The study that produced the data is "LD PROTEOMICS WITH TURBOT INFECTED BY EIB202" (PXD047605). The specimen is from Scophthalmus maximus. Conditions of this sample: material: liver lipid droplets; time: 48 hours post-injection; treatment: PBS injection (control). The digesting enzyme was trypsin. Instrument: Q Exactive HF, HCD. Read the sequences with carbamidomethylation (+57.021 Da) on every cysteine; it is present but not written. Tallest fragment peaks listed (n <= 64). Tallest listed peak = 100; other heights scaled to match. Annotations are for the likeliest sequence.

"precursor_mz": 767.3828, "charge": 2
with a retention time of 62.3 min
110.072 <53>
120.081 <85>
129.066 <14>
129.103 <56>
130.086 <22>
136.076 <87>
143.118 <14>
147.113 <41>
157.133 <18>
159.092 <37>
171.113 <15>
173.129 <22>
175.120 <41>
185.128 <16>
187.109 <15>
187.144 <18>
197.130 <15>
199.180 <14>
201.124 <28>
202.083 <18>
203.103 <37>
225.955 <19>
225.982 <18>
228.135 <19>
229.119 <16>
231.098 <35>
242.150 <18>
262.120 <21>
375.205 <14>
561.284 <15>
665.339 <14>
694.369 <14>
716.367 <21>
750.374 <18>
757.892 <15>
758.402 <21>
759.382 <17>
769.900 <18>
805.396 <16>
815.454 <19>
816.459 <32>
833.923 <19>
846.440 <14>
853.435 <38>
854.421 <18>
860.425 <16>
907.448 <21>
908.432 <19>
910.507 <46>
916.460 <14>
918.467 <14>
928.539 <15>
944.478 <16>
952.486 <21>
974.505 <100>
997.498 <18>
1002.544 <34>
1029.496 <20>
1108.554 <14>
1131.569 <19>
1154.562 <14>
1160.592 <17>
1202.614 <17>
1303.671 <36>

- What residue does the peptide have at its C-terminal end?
  The residue is lysine (K).

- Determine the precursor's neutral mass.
  Result 1532.751 Da; calc: (m/z − 1.00728) × 2.

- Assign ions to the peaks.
  y1-18 129.103
y1-17 130.086
y1 147.113
Imm-W 159.092
a2 203.103
b2 231.098
y6 816.459
y7 1002.544
y9 1202.614
y10 1303.671

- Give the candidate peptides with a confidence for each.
  * TETAEWWLQEIK | 99%

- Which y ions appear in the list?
  y1, y6, y7, y9 and y10.

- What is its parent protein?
  alpha-glucosidase (si, A0A8D3C296), residues 1361 to 1372; number of other genes with the same peptide: 1.

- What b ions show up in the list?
  b2.